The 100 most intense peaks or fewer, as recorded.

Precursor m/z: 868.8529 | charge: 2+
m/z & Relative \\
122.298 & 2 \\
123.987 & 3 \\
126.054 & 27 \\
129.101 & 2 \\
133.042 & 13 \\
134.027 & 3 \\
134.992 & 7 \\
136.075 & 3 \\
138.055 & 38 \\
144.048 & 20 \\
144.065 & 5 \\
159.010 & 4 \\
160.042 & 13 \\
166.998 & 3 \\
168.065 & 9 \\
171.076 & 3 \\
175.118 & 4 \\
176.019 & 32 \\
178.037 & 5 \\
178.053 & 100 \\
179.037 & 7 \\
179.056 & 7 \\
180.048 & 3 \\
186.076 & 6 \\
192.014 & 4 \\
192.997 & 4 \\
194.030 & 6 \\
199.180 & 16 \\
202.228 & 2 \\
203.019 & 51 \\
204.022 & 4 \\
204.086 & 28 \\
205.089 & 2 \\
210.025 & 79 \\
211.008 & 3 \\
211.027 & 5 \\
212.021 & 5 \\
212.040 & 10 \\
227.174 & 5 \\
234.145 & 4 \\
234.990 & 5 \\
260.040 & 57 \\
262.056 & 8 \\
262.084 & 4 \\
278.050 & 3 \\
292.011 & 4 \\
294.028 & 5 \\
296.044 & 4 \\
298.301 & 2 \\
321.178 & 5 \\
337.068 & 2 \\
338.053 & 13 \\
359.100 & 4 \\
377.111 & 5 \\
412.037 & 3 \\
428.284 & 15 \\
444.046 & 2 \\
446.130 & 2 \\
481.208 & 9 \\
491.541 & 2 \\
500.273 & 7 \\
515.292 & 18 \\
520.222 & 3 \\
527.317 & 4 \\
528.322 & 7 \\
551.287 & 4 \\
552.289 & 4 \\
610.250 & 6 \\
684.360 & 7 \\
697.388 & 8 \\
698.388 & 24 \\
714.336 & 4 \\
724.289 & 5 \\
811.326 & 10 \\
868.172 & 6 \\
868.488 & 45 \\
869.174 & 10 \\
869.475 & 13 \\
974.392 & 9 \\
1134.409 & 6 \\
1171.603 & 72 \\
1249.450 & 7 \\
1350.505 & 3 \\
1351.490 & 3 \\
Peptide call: LLC(cam)TDC(cam)YSNEC(cam)SSK
Est. probability: 90%
Molecular formula: C68H109N19O28S3
Precursor error: +3.5 ppm
Bonds covered: 11 of 13
Protein match: Four and a half LIM domains protein 5 (Fhl5, Q9WTX7)
Taxon: Mus musculus
Observed mass: 1735.691 Da
Interpreted peaks: a2 = 199.180; imm. C(cam) = 133.042; y7 = 811.326; y4 = 481.208; y8 = 974.392; y10 = 1249.450; y5 = 610.250; y9 = 1134.409; b2 = 227.174; y6 = 724.289; y3 = 321.178; y2 = 234.145; y11 = 1350.505; imm. Y = 136.075; y1-H2O = 129.101

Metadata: The sample under study is from Mus musculus. Sample conditions: strain: C57BL/6J; material: testis; time: 8 weeks of age; extract: calmodulin immunoprecipitation eluate. The sample was digested using trypsin. The data come from Q Exactive HF. The peak lists were processed by MaxQuant, which moves fragments of known charge to their 1+ m/z.